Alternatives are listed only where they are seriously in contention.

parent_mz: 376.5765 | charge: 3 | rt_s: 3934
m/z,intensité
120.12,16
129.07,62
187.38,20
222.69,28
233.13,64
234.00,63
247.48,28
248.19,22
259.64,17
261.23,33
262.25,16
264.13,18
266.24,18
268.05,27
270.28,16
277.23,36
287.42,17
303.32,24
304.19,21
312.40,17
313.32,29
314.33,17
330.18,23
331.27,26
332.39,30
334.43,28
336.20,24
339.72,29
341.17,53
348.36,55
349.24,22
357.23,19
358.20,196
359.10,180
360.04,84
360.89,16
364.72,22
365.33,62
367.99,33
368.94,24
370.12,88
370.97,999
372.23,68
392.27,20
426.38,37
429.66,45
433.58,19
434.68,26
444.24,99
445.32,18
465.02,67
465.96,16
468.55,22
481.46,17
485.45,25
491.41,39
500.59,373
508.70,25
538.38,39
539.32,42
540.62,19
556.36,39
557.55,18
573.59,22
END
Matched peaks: 444.24: y4; 500.59: y10++; 372.23: b4; 556.36: b6; 370.12: y7-H2O++ or y7-NH3++; 370.97: precursor-H2O+++; 445.32: y4 13C; 557.55: b6 13C
Best candidate: KAATLAKPISK [0.99]
Modified residues: none | Formula: C51H94N14O14 | Monoisotopic mass: 1126.7074 Da | Mass error: +0.2 ppm | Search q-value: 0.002 | Source protein: Nopp140, isoform E (Nopp140, M9PFZ1) | Taxon: Drosophila melanogaster | Observed mass: 1126.708 Da | Residues the ladder does not order: A2-T4, L5-A6, P8-K11

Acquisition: The sample analysed here came from Drosophila melanogaster. Affinity purification mass spectrometry of crosslinked Polycomb complex subunits from Drosophila embryo nuclei was used to identify alternative PRC2 forms and variant PRC1 complexes. Tagged bait proteins were purified with BioTAP-XL tandem affinity purification or a split-tag approach that requires two subunits to be tagged at once. Sample conditions: material: embryo nuclear extract; time: 12 to 24 h embryos; treatment: bait Ez and jing (split-tag); genotype: split-tag transgenic line; method: split-tag affinity purification. The proteins underwent trypsin digestion. Tandem mass spectra were obtained by CID. MS2 resolution: low (0.5 m/z tolerance).